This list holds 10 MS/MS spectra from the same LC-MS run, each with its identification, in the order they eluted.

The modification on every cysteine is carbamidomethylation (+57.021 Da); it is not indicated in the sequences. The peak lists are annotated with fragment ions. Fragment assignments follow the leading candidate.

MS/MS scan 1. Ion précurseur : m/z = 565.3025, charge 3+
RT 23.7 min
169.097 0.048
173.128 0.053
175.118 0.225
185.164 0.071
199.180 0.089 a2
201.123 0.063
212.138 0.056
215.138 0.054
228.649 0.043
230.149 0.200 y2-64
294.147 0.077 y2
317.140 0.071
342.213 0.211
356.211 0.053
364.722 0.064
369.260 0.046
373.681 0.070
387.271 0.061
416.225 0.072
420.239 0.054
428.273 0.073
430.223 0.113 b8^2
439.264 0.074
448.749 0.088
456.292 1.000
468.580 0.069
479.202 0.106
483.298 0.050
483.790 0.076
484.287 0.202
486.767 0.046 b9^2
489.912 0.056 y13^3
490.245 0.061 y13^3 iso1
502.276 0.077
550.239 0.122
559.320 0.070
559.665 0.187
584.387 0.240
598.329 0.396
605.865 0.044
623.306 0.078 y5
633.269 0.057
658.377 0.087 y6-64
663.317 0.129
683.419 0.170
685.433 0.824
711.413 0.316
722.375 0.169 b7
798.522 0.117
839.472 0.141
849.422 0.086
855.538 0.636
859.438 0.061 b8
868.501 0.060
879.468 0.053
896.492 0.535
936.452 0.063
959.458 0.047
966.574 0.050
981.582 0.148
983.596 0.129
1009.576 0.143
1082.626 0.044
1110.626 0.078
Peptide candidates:
1. LLHEATGHIVTVEM[Oxidation]K [fairly high]
Elemental formula: C74H124N20O23S
Probably mixed in: VLRDNIQGITKPAIR, charge 3, m/z 565.34; its peaks: y1 (175.118) | b3 (369.260) | y4 (456.292) | b4 (484.287) | y5 (584.387) | b5 (598.329) | y6 (685.433) | b6 (711.413) | b7 (839.472) | y8 (855.538) | b8 (896.492) | y9 (983.596) | b9 (1009.576) | b10 (1110.626)

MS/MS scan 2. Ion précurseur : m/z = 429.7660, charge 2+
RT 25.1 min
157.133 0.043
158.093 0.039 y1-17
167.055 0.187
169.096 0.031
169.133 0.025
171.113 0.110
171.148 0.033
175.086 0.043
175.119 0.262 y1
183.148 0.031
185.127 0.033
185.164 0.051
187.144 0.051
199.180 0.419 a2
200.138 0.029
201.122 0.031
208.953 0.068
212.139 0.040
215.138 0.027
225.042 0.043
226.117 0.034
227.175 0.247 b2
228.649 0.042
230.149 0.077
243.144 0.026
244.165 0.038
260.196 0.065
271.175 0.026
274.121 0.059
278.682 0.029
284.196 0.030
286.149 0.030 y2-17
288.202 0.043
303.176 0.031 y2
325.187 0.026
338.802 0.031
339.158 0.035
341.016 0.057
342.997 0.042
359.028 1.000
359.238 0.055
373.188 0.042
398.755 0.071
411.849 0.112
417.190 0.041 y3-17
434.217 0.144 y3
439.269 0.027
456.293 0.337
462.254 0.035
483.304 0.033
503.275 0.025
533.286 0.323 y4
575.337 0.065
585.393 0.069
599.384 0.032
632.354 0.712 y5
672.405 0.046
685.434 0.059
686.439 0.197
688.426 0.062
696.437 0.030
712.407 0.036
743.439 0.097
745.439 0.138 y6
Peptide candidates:
1. LLVVMQR [high]
Elemental formula: C38H71N11O9S

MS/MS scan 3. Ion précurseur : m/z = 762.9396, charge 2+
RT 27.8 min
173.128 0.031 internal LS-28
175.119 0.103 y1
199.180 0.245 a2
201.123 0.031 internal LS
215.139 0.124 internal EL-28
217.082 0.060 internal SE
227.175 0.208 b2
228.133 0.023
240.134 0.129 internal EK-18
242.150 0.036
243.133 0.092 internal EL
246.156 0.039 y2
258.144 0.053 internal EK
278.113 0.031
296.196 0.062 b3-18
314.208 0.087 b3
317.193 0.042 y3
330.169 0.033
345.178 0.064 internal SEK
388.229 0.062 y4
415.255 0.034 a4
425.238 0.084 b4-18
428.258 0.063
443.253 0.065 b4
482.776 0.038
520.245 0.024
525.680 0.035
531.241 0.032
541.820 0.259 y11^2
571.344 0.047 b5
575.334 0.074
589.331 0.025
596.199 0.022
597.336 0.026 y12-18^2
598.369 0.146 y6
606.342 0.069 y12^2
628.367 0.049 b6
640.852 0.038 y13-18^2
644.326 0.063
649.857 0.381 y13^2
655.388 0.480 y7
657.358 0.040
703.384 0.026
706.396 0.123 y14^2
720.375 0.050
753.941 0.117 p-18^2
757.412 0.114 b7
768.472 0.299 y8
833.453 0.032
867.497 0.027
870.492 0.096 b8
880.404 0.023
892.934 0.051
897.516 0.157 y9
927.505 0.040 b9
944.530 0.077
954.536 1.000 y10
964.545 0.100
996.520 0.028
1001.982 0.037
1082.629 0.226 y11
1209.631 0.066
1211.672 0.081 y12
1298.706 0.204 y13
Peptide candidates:
1. LLSEKGELGPIAAAR [high]
Elemental formula: C67H117N19O21

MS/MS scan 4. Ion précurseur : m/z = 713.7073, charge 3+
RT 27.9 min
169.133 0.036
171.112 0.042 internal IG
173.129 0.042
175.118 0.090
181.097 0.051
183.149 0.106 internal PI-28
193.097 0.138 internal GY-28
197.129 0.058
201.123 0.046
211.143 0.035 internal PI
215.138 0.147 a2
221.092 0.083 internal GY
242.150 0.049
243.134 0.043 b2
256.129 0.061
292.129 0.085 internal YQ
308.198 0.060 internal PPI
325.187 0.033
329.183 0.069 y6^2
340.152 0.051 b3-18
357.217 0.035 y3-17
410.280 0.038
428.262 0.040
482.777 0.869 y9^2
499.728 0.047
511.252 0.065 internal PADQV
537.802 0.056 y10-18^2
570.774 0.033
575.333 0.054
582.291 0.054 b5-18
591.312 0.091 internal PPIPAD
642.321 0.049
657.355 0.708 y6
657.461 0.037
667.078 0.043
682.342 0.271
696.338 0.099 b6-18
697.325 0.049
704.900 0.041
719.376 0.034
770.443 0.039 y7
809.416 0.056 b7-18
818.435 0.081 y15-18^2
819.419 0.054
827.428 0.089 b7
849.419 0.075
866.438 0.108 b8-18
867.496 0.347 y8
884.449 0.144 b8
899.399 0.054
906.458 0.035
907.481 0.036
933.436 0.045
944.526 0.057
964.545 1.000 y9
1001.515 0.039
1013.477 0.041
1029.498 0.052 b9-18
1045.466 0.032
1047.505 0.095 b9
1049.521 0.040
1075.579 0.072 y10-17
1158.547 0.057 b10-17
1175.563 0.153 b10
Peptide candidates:
1. ELDKNNIGYQPPIPADQVK [fairly high]
Elemental formula: C95H151N25O31

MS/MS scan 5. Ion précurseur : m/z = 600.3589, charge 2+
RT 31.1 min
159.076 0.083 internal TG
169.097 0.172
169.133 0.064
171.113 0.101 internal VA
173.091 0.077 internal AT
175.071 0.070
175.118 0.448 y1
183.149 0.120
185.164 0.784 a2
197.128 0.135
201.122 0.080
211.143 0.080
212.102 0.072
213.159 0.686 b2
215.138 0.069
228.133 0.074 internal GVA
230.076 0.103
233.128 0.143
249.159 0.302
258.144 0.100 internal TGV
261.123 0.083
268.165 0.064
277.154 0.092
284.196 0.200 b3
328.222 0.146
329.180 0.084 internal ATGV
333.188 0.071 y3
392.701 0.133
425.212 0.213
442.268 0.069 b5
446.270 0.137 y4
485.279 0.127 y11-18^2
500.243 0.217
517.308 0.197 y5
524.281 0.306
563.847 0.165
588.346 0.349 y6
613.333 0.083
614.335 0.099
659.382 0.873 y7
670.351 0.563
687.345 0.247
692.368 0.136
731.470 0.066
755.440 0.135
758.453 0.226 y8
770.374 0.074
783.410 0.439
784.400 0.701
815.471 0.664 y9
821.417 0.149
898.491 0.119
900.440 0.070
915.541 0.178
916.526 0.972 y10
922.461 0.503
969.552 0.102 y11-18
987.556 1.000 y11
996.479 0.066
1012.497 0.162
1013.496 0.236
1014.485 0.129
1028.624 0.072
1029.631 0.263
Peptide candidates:
1. VLATGVAAALASR [high]
Elemental formula: C52H94N16O16
Probably mixed in: LRDDIGINDPYVSYR, charge 3, m/z 599.30; its peaks: y3 (425.212) | b4 (500.243) | y4 (524.281) | b5 (613.333) | b6 (670.351) | y5 (687.345) | y6 (784.400) | b9 (1012.497)

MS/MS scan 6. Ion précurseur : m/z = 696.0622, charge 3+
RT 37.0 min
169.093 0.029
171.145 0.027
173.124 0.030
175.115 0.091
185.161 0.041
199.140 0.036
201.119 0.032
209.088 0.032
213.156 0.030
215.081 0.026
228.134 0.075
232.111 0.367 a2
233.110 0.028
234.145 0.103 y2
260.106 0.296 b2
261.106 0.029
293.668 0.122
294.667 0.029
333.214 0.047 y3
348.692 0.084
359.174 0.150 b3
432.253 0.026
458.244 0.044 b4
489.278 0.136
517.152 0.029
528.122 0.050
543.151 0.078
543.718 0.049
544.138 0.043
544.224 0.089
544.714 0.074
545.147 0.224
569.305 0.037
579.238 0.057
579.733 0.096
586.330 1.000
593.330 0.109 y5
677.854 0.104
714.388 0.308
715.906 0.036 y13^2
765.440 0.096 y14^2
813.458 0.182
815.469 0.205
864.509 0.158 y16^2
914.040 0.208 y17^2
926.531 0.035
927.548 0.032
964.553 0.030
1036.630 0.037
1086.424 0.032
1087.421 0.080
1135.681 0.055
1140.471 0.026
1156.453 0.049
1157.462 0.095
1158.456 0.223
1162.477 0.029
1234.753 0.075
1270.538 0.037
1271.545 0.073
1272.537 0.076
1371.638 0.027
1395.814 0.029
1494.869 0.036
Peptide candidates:
1. CVVVVVSGRPVVLEPYVSK [fairly high]
Elemental formula: C95H160N24O26S

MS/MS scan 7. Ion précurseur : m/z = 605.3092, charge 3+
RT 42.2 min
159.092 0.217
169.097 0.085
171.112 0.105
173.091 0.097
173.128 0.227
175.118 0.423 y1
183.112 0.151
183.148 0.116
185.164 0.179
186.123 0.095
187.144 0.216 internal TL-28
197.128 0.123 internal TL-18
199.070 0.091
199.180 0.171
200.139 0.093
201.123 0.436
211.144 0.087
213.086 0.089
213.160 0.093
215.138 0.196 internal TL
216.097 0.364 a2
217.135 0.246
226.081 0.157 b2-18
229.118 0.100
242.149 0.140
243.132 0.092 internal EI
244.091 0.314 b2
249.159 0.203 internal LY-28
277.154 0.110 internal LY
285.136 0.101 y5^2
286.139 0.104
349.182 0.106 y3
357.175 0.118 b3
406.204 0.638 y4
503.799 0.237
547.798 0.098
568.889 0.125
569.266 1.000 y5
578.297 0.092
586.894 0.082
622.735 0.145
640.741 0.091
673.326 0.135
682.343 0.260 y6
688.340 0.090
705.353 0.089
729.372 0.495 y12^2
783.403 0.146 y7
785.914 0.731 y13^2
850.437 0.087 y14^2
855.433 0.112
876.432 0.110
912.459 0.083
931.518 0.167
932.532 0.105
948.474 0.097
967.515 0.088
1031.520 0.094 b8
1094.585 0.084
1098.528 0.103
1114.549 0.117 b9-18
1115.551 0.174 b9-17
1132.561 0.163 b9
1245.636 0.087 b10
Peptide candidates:
1. NEIIRFEETLYGSSR [high]
Elemental formula: C79H124N22O27

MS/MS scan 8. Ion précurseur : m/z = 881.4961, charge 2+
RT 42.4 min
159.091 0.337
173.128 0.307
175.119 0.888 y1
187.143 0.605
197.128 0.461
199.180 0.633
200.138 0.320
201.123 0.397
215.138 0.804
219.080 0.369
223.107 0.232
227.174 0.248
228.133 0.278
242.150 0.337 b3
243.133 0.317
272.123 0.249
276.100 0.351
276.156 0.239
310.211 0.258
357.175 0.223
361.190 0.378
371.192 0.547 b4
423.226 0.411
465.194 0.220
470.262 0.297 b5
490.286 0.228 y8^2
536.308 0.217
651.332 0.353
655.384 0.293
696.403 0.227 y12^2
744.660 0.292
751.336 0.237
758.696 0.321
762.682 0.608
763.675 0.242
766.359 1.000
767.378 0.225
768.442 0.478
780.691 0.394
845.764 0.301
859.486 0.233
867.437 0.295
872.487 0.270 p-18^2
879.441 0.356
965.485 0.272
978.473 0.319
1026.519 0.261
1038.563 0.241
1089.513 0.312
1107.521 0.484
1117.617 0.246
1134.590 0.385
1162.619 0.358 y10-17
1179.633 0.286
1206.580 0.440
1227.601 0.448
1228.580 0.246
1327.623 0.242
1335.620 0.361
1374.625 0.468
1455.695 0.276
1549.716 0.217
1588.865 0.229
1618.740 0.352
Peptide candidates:
1. VAAEVIAEYTVTALRR [fairly high]
Elemental formula: C78H132N22O24

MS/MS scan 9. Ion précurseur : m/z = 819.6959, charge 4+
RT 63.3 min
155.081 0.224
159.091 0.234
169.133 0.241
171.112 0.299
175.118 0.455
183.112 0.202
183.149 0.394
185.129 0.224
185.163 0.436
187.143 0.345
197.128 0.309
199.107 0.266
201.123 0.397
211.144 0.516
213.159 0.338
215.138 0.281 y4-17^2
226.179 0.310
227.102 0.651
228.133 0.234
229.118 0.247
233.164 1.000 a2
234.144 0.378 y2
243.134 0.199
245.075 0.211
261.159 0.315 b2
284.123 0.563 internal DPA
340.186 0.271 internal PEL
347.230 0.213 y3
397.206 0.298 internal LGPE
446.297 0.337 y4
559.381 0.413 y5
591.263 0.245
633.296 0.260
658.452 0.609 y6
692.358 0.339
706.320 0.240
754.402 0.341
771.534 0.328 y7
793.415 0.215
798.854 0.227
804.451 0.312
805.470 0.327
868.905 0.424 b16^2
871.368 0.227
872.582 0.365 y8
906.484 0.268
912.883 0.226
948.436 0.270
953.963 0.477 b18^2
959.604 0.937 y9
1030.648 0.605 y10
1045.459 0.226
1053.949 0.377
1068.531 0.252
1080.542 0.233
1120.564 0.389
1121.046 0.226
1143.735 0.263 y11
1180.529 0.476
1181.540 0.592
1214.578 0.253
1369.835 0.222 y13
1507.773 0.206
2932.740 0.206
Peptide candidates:
1. FIDNTDPAGIDHQIAQLGPELASTLVIVISK [fairly high]
Elemental formula: C147H239N37O47

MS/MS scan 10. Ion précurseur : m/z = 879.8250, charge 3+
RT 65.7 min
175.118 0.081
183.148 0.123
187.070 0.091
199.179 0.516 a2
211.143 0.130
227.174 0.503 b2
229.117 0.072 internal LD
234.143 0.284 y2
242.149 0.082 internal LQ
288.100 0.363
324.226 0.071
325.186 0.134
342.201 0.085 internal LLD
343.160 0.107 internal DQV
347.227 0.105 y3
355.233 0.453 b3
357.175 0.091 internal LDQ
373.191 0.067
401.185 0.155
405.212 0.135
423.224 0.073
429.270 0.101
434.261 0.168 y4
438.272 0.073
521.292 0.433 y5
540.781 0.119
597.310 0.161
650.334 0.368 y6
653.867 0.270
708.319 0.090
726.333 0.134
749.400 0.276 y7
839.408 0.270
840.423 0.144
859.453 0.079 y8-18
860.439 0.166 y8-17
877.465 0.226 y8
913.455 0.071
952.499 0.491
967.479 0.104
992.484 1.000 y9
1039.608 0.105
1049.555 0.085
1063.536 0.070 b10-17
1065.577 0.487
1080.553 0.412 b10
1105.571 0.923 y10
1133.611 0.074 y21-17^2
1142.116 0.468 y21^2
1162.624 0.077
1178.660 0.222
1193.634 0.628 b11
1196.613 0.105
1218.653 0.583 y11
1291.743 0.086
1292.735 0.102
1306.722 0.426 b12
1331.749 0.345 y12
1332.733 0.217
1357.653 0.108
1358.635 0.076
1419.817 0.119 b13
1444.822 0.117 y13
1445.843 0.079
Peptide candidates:
1. LLQPPSSLDELIILLDQVESSLSK [high]
Elemental formula: C118H201N27O40

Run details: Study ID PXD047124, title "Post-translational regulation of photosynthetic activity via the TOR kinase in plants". Sample organism: Nicotiana benthamiana. Experimental condition: material: leaf; treatment: AZD-8055 (TOR inhibitor); dose: 10 µM. The digesting enzyme was trypsin. Fragment spectra were generated by HCD and measured on Q Exactive.